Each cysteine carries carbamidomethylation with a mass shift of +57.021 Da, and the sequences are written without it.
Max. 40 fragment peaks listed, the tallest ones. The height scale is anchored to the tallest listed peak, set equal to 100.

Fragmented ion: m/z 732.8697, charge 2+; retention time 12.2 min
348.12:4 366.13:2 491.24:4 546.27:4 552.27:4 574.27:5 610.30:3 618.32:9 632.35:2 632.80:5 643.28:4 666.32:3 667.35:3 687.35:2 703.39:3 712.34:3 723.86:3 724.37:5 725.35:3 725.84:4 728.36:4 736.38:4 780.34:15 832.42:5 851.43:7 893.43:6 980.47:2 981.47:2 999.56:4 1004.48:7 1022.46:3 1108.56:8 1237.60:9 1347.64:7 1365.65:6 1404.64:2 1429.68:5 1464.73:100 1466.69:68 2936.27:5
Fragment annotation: y4 = 491.24, y7 +NFV = 851.43, y8 +E = 980.47, y9 +K = 1108.56, y10 +E = 1237.60, y11 +Q = 1365.65, b6 = 728.36, b9^2 +FVE = 552.27, y9-NH3^2 = 546.27, y10-H2O^2 = 610.30, y11-H2O = 1347.64, precursor-H2O^2 = 723.86, precursor-NH3^2 = 724.37, precursor = 1464.73, y8 iso1 = 981.47
Possible identities:
1. VQEKENFVEQSK [99%]
Calculated mass: 1463.7256 Da | Precursor error: -0.5 ppm | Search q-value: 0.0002 | Neutral mass: 1463.725 Da | Order not shown by the fragments: F7-V8, Q10-K12

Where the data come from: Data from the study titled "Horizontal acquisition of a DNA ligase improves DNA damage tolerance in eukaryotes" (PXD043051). Species of origin: Adineta vaga. Conditions of this sample: material: whole animal soluble protein extract. Digest: trypsin. Data acquired on timsTOF Pro.